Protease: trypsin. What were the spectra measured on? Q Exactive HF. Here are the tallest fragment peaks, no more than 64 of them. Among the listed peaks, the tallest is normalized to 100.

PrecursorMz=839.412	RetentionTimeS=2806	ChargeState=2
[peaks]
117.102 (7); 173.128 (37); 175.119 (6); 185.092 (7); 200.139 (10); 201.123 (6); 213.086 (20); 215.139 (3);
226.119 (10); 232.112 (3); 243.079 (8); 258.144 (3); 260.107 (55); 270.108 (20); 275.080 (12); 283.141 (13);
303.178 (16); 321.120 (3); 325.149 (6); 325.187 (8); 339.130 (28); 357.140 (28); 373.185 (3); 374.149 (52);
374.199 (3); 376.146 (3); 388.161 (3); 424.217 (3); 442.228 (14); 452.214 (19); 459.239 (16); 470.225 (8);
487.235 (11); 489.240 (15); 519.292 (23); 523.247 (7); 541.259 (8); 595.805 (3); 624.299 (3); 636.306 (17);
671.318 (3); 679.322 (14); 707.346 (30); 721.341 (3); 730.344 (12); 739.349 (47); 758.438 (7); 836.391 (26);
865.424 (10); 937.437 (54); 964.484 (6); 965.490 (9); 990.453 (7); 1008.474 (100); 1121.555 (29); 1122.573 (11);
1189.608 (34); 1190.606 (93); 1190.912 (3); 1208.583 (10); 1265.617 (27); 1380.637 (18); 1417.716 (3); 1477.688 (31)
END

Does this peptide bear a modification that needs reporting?
No modification to report.

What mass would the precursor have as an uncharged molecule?
In daltons, 1676.809, from (m/z − 1.00728) × 2.

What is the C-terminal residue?
Arginine (R)

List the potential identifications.
SIPDGSIATEAFGEQR (prob. 0.99)

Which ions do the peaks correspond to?
1008.474 (y9+); 937.437 (y8+); 739.349 (y14++); 173.128 (a2+); 1477.688 (y14+); 707.346 (y6+); 1121.555 (y10+); 357.140 (internal PDGS); 1265.617 (y12+); 836.391 (y7+); 213.086 (internal PD); 270.108 (internal PDG); 452.214 (b5-H2O+); 1380.637 (y13+); 636.306 (y5+); 303.178 (y2+); 489.240 (y4+); 442.228 (a5+); 730.344 (y14-H2O++); 1208.583 (y11+); 470.225 (b5+); 541.259 (internal PDGSIA); 185.092 (internal PD-CO); 990.453 (y9-H2O+); 175.119 (y1+); 201.123 (b2+); 624.299 (y12-H2O++); 258.144 (internal GSI)

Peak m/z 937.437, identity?
That peak, m/z 937.437, is y8+: the last 8 residues (TEAFGEQR), charge 1+.

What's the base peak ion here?
m/z 1008.474 represents y9+, namely the last 9 residues (ATEAFGEQR), charge 1+.